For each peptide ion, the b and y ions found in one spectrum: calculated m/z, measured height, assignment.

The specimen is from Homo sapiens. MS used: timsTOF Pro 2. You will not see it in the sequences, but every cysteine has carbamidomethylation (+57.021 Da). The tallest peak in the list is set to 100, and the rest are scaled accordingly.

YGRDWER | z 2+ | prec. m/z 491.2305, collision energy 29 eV
-----
807.342 (33) b6
678.299 (77) b5
605.268 (49) y4
492.220 (52) b4
490.241 (67) y3
377.193 (100) b3
-----

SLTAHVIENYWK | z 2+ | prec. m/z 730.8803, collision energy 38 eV
-----
1260.637 (21) y10
1159.589 (18) y9
1128.568 (38) b10
1088.552 (29) y8
965.505 (31) b9
951.493 (24) y7
852.425 (31) y6
851.462 (44) b8
739.341 (38) y5
722.420 (36) b7
610.298 (44) y4
609.336 (82) b6
510.267 (100) b5
373.208 (58) b4
333.192 (15) y2
302.171 (24) b3
-----

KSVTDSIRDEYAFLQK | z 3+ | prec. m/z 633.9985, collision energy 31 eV
-----
886.447 (52) y15++
842.931 (53) y14++
813.412 (85) b14++
769.424 (44) y6
756.870 (80) b13++
685.359 (84) y11++
647.817 (66) b11++
585.301 (100) y9++
-----

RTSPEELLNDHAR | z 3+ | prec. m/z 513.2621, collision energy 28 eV
-----
1155.564 (12) b10
967.496 (21) y8
926.494 (69) b8
838.453 (36) y7
813.410 (24) b7
725.369 (64) y6
700.326 (81) b6
682.334 (21) b12++
612.285 (100) y5
597.299 (65) y10++
571.283 (37) b5
498.242 (22) y4
484.251 (51) y8++
383.215 (47) y3
363.188 (43) y6++
350.667 (80) b6++
345.188 (34) b3
306.646 (60) y5++
-----

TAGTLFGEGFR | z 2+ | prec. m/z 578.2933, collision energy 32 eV
-----
1054.532 (26) y10
983.495 (87) y9
926.473 (18) y8
825.425 (54) y7
712.341 (86) y6
565.273 (100) y5
508.251 (46) y4
379.209 (66) y3
331.161 (50) b4
230.114 (39) b3
-----

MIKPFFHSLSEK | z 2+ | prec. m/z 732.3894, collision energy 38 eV
-----
1332.731 (7) y11
1317.666 (7) b11
1219.647 (16) y10
1188.623 (13) b10
1101.591 (9) b9
1091.552 (100) y9
994.499 (8) y8
988.507 (8) b8
901.475 (7) b7
847.431 (12) y7
764.416 (15) b6
700.362 (14) y6
617.348 (16) b5
563.304 (14) y5
476.271 (14) y4
470.280 (18) b4
373.227 (29) b3
363.187 (12) y3
276.155 (12) y2
245.132 (17) b2
-----

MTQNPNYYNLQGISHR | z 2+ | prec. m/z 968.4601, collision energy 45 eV
-----
1575.766 (15) y13
1461.723 (16) y12
1424.626 (36) b12
1239.546 (16) b10
1087.564 (62) y9
924.501 (20) y8
849.356 (24) b7
697.374 (100) y6
686.293 (24) b6
572.250 (45) b5
569.315 (48) y5
475.197 (26) b4
399.210 (43) y3
-----

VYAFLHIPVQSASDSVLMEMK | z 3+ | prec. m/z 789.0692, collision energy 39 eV
-----
1255.683 (44) b11
1197.549 (65) y11
1110.517 (26) y10
1040.593 (61) b9
1039.480 (65) y9
952.448 (63) y8
886.440 (64) y16++
844.472 (25) b7
837.421 (44) y7
817.910 (100) y15++
750.389 (96) y6
731.388 (56) b6
651.320 (81) y5
594.329 (48) b5
538.236 (21) y4
481.245 (54) b4
407.196 (75) y3
-----

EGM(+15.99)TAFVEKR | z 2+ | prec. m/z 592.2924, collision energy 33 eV
-----
1054.535 (24) y9
997.514 (31) y8
850.478 (4) y7
749.430 (82) y6
678.393 (100) y5
531.325 (42) y4
432.257 (55) y3
-----

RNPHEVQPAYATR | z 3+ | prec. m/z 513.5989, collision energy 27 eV
-----
861.433 (58) b7
806.416 (50) y7
733.374 (34) b6
678.357 (100) y6
634.306 (100) b5
510.267 (73) y4
505.263 (47) b4
431.220 (59) b7++
367.191 (62) b6++
317.656 (68) b5++
253.135 (99) b4++
-----

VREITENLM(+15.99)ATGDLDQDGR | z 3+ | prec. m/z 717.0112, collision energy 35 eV
-----
1194.505 (18) y11
1047.470 (56) y10
976.433 (57) y9
955.521 (63) b8
947.428 (86) y17++
728.394 (69) b6
711.320 (70) y13++
703.337 (6) y6
654.298 (100) y12++
637.824 (87) b11++
524.239 (72) y10++
-----

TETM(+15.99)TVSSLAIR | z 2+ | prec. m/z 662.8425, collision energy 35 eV
-----
1094.587 (43) y10
993.540 (20) y9
846.504 (34) y8
745.457 (41) y7
679.297 (27) b6
646.388 (33) y6
580.228 (20) b5
559.356 (8) y5
472.324 (37) y4
359.240 (37) y3
231.098 (100) b2
-----

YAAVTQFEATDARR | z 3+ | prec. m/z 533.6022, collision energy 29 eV
-----
1093.538 (6) y9
965.480 (9) y8
910.430 (10) b8
718.368 (59) y13++
682.849 (100) y12++
647.331 (13) y11++
634.320 (9) b6
618.332 (16) y5
597.797 (53) y10++
547.273 (19) y9++
517.284 (16) y4
483.244 (23) y8++
402.257 (14) y3
306.145 (20) b3
235.108 (13) b2
-----